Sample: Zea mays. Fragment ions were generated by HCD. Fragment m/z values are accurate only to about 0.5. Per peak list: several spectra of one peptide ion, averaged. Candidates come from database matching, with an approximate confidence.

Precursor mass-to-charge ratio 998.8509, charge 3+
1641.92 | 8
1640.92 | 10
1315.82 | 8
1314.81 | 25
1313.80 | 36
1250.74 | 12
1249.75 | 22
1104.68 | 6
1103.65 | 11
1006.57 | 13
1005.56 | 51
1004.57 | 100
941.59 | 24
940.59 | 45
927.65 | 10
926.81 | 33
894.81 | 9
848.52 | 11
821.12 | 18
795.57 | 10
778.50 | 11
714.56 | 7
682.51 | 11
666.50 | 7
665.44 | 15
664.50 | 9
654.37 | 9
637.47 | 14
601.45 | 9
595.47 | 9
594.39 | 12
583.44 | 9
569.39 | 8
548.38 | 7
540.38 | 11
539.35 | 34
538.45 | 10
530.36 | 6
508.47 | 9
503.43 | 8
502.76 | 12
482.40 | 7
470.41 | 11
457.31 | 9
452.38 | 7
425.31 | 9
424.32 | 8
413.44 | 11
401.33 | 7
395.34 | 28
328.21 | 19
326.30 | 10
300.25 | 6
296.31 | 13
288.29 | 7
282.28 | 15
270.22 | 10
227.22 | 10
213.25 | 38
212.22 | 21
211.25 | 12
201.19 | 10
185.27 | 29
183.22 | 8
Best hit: VLLSISSLLTDPN(deam)PDDPLVPEIAHM(ox)YK (very strong)
Mods: deamidation on N13 and oxidation on M25
Monoisotopic mass: 2993.5307 Da
Residues whose order the peaks leave open: V1-L2, I5-N13, P14-D16, P17-L18, P20-E21, M25-K27
Annotation:
1641.92 | 8 "y14 iso1"
1640.92 | 10 "y14"
1315.82 | 8 "?"
1314.81 | 25 "y11 iso1"
1313.80 | 36 "y11"
1250.74 | 12 "?"
1249.75 | 22 "?"
1104.68 | 6 "y9 iso1"
1103.65 | 11 "y9"
1006.57 | 13 "?"
1005.56 | 51 "y8 iso1"
1004.57 | 100 "y8"
941.59 | 24 "?"
940.59 | 45 "?"
927.65 | 10 "?"
926.81 | 33 "b9 or y16 2+"
894.81 | 9 "?"
848.52 | 11 "?"
821.12 | 18 "y14 2+"
795.57 | 10 "b8-H2O"
778.50 | 11 "y6"
714.56 | 7 "?"
682.51 | 11 "b7-H2O"
666.50 | 7 "y5 iso1"
665.44 | 15 "y5"
664.50 | 9 "?"
654.37 | 9 "?"
637.47 | 14 "?"
601.45 | 9 "?"
595.47 | 9 "?"
594.39 | 12 "y4"
583.44 | 9 "?"
569.39 | 8 "?"
548.38 | 7 "?"
540.38 | 11 "?"
539.35 | 34 "?"
538.45 | 10 "?"
530.36 | 6 "?"
508.47 | 9 "b5-H2O"
503.43 | 8 "?"
502.76 | 12 "y8 2+"
482.40 | 7 "?"
470.41 | 11 "?"
457.31 | 9 "y3"
452.38 | 7 "?"
425.31 | 9 "?"
424.32 | 8 "?"
413.44 | 11 "b4"
401.33 | 7 "?"
395.34 | 28 "b4-H2O"
328.21 | 19 "?"
326.30 | 10 "b3"
300.25 | 6 "?"
296.31 | 13 "?"
288.29 | 7 "?"
282.28 | 15 "?"
270.22 | 10 "?"
227.22 | 10 "?"
213.25 | 38 "b2"
212.22 | 21 "?"
211.25 | 12 "?"
201.19 | 10 "?"
185.27 | 29 "a2"
183.22 | 8 "?"